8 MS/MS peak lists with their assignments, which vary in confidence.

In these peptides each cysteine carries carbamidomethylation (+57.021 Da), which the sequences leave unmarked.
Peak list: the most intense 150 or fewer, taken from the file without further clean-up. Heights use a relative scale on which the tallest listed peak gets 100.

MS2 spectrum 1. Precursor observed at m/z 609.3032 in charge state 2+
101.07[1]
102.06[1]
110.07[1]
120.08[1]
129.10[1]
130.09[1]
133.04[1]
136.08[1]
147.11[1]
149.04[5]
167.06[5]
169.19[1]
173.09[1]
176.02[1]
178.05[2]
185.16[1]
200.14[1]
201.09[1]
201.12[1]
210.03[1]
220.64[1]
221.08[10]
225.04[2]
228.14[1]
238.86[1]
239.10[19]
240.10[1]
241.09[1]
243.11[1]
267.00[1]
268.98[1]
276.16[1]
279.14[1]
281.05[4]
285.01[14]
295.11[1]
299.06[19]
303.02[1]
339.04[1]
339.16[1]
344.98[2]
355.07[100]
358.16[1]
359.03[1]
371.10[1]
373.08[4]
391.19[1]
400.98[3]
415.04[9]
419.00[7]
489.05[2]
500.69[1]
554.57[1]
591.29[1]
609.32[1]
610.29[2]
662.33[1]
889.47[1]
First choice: AEQNLASIDEK
Probability correct: 60%
Fragment annotation: 147.11 (y1); 276.16 (y2); 391.19 (y3); 591.29 (y5); 662.33 (y6); 889.47 (y8); 201.09 (b2); 129.10 (y1-H2O); 130.09 (y1-NH3); 173.09 (a2); 101.07 (Imm-Q); 102.06 (Imm-E)

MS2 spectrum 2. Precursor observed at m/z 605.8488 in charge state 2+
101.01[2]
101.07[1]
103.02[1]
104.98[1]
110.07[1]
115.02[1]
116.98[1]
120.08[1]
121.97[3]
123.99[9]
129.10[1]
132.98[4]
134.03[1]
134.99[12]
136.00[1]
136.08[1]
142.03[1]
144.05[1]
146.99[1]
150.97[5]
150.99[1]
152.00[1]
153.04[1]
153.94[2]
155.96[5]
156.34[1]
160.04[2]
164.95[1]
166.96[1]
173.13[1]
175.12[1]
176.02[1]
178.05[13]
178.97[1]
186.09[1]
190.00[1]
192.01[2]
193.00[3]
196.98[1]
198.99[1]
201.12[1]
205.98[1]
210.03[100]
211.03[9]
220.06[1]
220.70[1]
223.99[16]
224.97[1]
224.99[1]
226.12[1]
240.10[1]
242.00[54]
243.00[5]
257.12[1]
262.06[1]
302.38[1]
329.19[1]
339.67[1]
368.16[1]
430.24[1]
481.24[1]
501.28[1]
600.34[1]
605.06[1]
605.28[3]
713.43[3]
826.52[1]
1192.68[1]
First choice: QGAQILVATPGR
Probability correct: 90%
Formula: C52H91N17O16 | Error: +0.1 ppm | Share of listed intensity explained: 5%
Fragment annotation: 175.12 (y1); 329.19 (y3); 430.24 (y4); 501.28 (y5); 600.34 (y6); 713.43 (y7); 826.52 (y8); 186.09 (b2); 257.12 (b3); 240.10 (b3-NH3); 368.16 (b4-NH3); 481.24 (b5-NH3); 101.07 (a1)

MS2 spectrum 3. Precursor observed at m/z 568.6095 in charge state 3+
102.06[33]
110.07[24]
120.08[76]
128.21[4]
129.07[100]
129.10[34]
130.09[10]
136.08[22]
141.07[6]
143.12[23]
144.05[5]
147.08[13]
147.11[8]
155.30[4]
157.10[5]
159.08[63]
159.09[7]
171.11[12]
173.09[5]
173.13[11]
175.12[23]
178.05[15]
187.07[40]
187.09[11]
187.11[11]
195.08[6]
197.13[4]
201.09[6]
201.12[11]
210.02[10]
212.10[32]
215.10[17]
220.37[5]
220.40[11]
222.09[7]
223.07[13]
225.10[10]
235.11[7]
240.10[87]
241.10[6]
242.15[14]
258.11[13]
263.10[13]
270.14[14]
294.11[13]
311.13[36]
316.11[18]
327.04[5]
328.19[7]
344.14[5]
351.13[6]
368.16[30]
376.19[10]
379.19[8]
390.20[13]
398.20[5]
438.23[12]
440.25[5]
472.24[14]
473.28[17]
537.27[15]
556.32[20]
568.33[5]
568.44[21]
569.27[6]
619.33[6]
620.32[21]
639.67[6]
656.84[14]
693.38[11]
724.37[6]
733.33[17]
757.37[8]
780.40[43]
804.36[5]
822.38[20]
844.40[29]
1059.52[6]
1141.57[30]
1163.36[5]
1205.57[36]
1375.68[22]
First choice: EQAGLFDVSHM[Oxidation]GQIR
Probability correct: 99%
Formula: C72H114N22O24S | Error: -1.8 ppm | Share of listed intensity explained: 40%
Fragment annotation: 175.12 (y1); 473.28 (y4); 620.32 (y5); 757.37 (y6); 379.19 (y6²⁺); 844.40 (y7); 472.24 (y8²⁺); 1205.57 (y10); 1375.68 (y12); 258.11 (b2); 556.32 (y5-CH4SO); 693.38 (y6-CH4SO); 440.25 (y8-CH4SO²⁺); 1141.57 (y10-CH4SO); 240.10 (b2-H2O); 311.13 (b3-H2O); 368.16 (b4-H2O); 102.06 (a1); 242.15 (internal-AGL); 376.19 (internal-LFD); 110.07 (Imm-H); 120.08 (Imm-F)

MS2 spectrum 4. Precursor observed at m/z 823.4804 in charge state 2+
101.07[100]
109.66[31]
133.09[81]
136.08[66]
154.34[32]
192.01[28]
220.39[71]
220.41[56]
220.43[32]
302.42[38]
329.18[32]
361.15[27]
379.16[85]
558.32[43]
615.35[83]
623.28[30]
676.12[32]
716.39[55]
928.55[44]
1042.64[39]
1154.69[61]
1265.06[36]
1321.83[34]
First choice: YSQLLLLVTGPLGSGK
Probability correct: 90%
Formula: C76H128N18O22 | Error: +0.7 ppm | Share of listed intensity explained: 47%
Fragment annotation: 558.32 (y6); 615.35 (y7); 716.39 (y8); 928.55 (y10); 379.16 (b3); 361.15 (b3-H2O); 329.18 (internal-SQL); 101.07 (Imm-Q); 136.08 (Imm-Y)

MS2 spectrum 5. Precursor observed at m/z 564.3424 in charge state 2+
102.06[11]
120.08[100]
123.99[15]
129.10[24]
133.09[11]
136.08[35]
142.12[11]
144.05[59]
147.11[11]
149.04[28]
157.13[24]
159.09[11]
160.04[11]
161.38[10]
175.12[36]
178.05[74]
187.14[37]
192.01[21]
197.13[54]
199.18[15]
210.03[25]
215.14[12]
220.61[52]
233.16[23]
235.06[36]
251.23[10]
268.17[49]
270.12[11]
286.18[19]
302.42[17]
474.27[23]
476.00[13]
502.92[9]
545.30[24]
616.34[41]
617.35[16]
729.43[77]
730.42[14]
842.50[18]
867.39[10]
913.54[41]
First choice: LTAILAAGLER
Probability correct: 99%
Formula: C50H90N14O15 | Error: -0.7 ppm | Share of listed intensity explained: 39%
Fragment annotation: 175.12 (y1); 474.27 (y4); 545.30 (y5); 616.34 (y6); 729.43 (y7); 842.50 (y8); 913.54 (y9); 215.14 (b2); 286.18 (b3); 197.13 (b2-H2O); 268.17 (b3-H2O); 187.14 (a2); 102.06 (Imm-E)

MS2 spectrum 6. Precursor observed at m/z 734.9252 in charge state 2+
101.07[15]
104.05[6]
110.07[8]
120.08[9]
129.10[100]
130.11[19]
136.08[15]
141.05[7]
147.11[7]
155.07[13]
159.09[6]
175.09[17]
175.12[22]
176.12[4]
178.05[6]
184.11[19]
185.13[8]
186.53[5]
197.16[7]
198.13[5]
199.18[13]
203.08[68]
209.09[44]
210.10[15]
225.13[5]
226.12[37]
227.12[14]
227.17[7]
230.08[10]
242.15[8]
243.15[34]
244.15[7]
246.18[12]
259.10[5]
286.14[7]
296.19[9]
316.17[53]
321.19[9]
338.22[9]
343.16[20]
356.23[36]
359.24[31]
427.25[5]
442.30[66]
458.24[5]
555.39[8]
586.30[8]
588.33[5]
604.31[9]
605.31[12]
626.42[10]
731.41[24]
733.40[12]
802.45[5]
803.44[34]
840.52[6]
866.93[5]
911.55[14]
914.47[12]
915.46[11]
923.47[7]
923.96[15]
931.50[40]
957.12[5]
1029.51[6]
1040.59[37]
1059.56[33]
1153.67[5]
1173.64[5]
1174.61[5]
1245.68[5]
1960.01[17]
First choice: MALLEADVALPVVK
Probability correct: 99%
Formula: C67H117N15O19S | Error: -0.8 ppm | Share of listed intensity explained: 38%
Fragment annotation: 147.11 (y1); 246.18 (y2); 442.30 (y4); 555.39 (y5); 626.42 (y6); 840.52 (y8); 911.55 (y9); 1040.59 (y10); 1153.67 (y11); 203.08 (b2); 316.17 (b3); 914.47 (b9); 129.10 (y1-H2O); 175.09 (a2); 286.14 (internal-ADV); 427.25 (internal-ALLE); 104.05 (Imm-M); 130.11 (y1-H2O+i)

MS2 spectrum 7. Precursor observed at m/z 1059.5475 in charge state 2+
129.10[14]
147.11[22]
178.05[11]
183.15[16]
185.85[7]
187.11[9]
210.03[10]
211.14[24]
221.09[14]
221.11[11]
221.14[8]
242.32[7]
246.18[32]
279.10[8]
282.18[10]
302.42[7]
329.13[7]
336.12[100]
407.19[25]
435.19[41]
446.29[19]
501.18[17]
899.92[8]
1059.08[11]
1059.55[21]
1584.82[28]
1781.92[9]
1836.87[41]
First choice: GYDVVSGGTDNHLMLISLVK
Probability correct: 90%
Formula: C93H152N24O30S | Error: -1.1 ppm | Share of listed intensity explained: 61%
Fragment annotation: 147.11 (y1); 246.18 (y2); 446.29 (y4); 1584.82 (y15); 221.09 (b2); 336.12 (b3); 435.19 (b4); 129.10 (y1-H2O); 407.19 (a4); 1059.55 (prec²⁺); 187.11 (internal-VS)

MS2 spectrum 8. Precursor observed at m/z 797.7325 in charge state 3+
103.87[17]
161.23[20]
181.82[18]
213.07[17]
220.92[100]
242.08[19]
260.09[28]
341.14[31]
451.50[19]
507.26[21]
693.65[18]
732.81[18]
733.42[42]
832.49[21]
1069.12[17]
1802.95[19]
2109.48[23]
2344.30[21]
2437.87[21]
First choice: DGSVTAGNASSLNDGAAAVLLMSAAK
Probability correct: 60%
Fragment annotation: 507.26 (y5); 733.42 (y7); 832.49 (y8); 260.09 (b3); 242.08 (b3-H2O); 341.14 (b4-H2O)

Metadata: Proteins were digested with trypsin. Instrument: Orbitrap Fusion. Charge deconvolution was applied to those fragments whose charge was readable.